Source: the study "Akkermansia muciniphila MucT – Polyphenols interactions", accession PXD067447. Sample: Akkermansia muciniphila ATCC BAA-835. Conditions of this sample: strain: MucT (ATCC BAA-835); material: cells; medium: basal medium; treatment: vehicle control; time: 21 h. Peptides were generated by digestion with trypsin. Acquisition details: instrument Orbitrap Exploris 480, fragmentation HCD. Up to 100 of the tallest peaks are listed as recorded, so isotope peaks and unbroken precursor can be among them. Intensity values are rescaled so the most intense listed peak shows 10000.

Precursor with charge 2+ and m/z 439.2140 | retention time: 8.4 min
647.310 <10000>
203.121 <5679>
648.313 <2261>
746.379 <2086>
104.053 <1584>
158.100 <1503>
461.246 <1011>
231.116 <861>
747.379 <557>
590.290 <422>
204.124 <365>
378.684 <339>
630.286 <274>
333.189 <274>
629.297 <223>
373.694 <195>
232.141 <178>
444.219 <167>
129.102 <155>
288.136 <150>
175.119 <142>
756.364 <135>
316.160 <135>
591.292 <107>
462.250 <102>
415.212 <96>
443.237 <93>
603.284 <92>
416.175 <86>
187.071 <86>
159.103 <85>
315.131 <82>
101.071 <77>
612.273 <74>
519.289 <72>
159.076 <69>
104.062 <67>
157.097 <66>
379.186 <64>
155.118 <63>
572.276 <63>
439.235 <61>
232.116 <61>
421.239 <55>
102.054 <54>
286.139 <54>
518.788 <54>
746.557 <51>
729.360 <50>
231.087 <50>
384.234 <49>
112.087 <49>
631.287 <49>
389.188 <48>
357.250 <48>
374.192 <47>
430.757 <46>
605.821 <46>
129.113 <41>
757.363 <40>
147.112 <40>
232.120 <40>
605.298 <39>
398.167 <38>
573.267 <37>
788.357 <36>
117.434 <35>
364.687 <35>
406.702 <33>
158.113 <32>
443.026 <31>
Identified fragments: y1 +R 175.119 | y2 +G 232.141 | y3 +T 333.189 | y4 +Q 461.246 | y5 +E 590.290 | y6 +G 647.310 | y7 +V 746.379 | y7(2+) 373.694 | b2 +MV 231.116 | b3 +G 288.136 | y3-NH3 316.160 | y4-H2O 443.237 | y4-NH3 444.219 | y5-H2O 572.276 | y5-NH3 573.267 | y6-H2O 629.297 | y6-NH3 630.286 | y7-NH3 729.360 | y7-H2O(2+) 364.687 | a2 203.121 | int VG-CO 129.102 | int VG 157.097 | int TG 159.076 | int GE 187.071 | int VGE 286.139 | int GEQ 315.131 | int GEQT 416.175 | Imm-Q 101.071 | Imm-E 102.054 | Imm-M 104.053 | Imm-R-NH3 112.087 | Imm-R 129.113 | a2 13C 204.124 | b2 13C 232.120 | y7(2+) 13C 374.192 | y4 13C 462.250 | y5 13C 591.292 | y6-NH3 13C 631.287 | y6 13C 648.313 | y7 13C 747.379
Best hit: MVGEQTGR - very strong, 99%
PTMs: none
Molecular formula: C34H60N12O13S
Calculated monoisotopic mass: 876.4124 Da
Cleavages seen: 7 of 7
Organism: Akkermansia muciniphila
Residues the ladder does not order: none